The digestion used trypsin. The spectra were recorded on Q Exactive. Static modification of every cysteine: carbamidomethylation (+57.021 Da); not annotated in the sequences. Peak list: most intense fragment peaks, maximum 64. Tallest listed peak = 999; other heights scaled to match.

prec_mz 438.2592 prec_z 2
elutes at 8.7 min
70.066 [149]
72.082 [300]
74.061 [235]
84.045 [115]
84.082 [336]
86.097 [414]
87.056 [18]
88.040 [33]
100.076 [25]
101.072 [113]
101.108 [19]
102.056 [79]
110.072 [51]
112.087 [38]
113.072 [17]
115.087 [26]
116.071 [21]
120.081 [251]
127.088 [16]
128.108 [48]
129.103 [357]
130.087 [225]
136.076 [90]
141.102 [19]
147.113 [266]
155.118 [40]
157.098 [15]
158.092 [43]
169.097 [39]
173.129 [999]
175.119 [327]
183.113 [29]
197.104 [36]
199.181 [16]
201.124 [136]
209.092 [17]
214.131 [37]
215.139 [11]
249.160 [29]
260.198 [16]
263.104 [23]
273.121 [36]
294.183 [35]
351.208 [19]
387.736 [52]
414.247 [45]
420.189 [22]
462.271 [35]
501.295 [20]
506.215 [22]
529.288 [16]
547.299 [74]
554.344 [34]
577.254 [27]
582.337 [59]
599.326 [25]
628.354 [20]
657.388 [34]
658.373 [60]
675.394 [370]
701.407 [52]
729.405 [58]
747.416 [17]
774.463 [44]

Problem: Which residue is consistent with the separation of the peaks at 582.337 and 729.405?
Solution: A gap of 147.068 fits phenylalanine (F), residue mass 147.068.

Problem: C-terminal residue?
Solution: Lysine (K).

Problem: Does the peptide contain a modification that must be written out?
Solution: No.

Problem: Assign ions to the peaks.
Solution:
| m/z | ion |
|---|---|
| 147.113 | y1 +K |
| 294.183 | y2 +F |
| 462.271 | y4 +PA |
| 675.394 | y6 +GR |
| 774.463 | y7 +V |
| 387.736 | y7(2+) |
| 201.124 | b2 +TV |
| 414.247 | b4 +GR |
| 582.337 | b6 +PA |
| 729.405 | b7 +F |
| 129.103 | y1-H2O |
| 130.087 | y1-NH3 |
| 658.373 | y6-NH3 |
| 183.113 | b2-H2O |
| 74.061 | a1 |
| 173.129 | a2 |
| 554.344 | a6 |
| 701.407 | a7 |
| 141.102 | int. PA-CO |
| 157.098 | int. VG |
| 169.097 | int. PA |
| 214.131 | int. GR |
| 70.066 | imm. P |
| 72.082 | imm. V |
| 84.082 | imm. K-NH3 |
| 101.108 | imm. K |
| 112.087 | imm. R-NH3 |
| 120.081 | imm. F |

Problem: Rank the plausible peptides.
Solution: TVGRPAFK
Probability: 0.98
Alternatives: nothing close

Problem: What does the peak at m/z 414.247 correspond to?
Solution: The peak at m/z 414.247 belongs to b4, i.e. the first 4 residues (TVGR), charge 1+.

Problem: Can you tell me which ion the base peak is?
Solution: Identity of m/z 173.129: a2 - the first 2 residues (TV), charge 1+, minus CO.

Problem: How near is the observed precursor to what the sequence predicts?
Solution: The expected m/z is 438.2585, making the error +1.6 ppm.